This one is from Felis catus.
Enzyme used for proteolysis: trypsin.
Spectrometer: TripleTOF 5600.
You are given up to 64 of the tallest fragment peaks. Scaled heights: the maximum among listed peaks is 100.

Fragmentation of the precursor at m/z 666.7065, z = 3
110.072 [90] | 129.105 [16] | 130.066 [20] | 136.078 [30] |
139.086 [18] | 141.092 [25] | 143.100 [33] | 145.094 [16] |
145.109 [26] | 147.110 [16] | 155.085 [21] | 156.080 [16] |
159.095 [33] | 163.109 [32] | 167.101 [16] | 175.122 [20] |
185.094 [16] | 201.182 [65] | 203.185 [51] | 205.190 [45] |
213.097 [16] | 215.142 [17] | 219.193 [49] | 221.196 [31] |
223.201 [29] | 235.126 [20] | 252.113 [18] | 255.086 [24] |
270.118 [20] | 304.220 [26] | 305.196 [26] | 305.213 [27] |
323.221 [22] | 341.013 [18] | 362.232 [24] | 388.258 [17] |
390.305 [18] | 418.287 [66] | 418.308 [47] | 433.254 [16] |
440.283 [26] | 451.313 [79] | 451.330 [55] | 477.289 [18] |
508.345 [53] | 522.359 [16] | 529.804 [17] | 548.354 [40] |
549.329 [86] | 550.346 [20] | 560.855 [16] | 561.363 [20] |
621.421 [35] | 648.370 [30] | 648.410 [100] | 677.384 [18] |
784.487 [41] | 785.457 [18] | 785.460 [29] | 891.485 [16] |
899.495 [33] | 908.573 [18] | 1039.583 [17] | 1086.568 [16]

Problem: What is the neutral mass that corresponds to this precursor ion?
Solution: That works out to 1997.098 Da: (m/z − 1.00728) × 3.

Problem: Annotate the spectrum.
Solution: 110.072 imm H; 136.078 imm Y; 305.213 tag ion; 390.305 a1; 451.313 y1; 508.345 y2; 549.329 b2; 621.421 y3; 648.410 b3; 784.487 y4; 785.460 b4; 899.495 b5

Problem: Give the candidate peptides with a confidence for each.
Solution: [iTRAQ8plex]-LMVHNWEYLGK[iTRAQ8plex] - very high

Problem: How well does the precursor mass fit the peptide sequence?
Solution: m/z calculated: 666.7079. Resulting error: -2.1 ppm.

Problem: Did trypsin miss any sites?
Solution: Zero.

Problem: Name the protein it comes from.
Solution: V-type proton ATPase subunit H (ATP6V1H, A0ABI7XEG8), residues 459 to 469.